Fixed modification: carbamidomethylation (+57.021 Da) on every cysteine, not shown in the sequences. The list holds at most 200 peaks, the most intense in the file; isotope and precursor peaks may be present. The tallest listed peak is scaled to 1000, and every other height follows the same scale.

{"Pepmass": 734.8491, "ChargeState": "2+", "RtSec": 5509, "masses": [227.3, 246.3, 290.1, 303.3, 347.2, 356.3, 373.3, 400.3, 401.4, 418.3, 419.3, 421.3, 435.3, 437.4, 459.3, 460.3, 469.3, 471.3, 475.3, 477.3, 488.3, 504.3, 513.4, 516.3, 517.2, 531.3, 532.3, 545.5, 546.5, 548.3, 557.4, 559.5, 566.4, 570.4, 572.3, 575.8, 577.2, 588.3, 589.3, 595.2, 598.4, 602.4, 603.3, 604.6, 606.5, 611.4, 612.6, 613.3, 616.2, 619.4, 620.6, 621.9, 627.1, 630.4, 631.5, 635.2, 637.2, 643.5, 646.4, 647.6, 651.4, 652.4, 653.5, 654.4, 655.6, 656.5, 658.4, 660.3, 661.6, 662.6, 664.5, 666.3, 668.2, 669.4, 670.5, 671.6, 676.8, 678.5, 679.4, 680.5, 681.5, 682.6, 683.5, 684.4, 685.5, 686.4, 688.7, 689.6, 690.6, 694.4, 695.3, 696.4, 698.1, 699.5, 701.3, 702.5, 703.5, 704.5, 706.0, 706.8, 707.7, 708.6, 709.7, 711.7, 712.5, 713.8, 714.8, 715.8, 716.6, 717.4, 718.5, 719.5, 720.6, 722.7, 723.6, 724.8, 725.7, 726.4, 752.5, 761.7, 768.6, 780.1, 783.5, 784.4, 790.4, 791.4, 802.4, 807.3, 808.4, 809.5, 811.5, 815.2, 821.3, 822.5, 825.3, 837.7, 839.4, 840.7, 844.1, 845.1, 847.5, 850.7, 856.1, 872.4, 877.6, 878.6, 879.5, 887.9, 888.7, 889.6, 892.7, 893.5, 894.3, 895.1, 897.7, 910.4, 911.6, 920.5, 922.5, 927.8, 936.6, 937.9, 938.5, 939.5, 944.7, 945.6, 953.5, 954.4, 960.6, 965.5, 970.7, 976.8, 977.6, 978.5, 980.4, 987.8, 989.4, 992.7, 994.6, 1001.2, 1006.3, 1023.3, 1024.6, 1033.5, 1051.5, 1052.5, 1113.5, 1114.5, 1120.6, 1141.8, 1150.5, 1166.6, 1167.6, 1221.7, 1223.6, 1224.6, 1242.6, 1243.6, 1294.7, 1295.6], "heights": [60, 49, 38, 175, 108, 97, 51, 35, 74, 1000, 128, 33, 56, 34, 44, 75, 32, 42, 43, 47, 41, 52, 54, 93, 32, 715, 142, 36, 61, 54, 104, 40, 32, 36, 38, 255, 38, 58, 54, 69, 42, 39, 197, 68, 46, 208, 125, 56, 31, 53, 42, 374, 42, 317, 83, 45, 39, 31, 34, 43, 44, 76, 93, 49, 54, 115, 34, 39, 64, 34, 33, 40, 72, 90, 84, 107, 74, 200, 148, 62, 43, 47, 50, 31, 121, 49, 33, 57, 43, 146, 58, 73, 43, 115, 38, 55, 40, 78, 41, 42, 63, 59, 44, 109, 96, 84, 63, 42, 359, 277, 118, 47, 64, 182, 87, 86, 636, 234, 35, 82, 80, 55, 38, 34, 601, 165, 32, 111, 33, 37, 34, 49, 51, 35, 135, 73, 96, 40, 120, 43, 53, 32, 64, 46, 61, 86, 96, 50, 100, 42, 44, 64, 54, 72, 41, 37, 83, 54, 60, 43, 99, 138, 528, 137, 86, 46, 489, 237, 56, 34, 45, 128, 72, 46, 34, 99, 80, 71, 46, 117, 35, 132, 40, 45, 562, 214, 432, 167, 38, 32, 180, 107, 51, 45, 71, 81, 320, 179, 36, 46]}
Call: LLECYCVLN[+0.9840]GAR, probability 0.99
Chemical formula: C62H101N17O20S2; Precursor mass error: -0.9 ppm; Observed mass: 1467.684 Da
Explained peaks: 246.3 is y2; 303.3 is y3; 418.3 is y4; 531.3 is y5; 630.4 is y6; 790.4 is y7; 953.5 is y8; 1113.5 is y9; 557.4 is y9 2+; 1242.6 is y10; 621.9 is y10 2+; 678.5 is y11 2+; 227.3 is b2; 356.3 is b3; 516.3 is b4; 679.4 is b5; 839.4 is b6; 938.5 is b7; 1051.5 is b8; 1166.6 is b9; 1223.6 is b10; 1294.7 is b11; 513.4 is y5-H2O; 1224.6 is y10-H2O; 821.3 is b6-H2O; 920.5 is b7-H2O; 1033.5 is b8-H2O; 488.3 is a4; 725.7 is precursor-H2O 2+; 419.3 is y4 13C; 517.2 is b4 13C; 532.3 is y5 13C; 631.5 is y6 13C; 680.5 is b5 13C; 791.4 is y7 13C; 822.5 is b6-H2O 13C; 939.5 is b7 13C; 954.4 is y8 13C; 1052.5 is b8 13C; 1114.5 is y9 13C; 1167.6 is b9 13C; 1243.6 is y10 13C

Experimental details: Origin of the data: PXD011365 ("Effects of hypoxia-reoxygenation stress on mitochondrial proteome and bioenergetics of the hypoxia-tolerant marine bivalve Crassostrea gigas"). Sample from Magallana gigas. Experimental condition: material: gill mitochondria; extract: phosphoprotein-enriched mitochondrial proteins. Digestion protease: trypsin. Peptides were fragmented with CID. Fragments were measured at unit resolution, so match them within 0.5 m/z.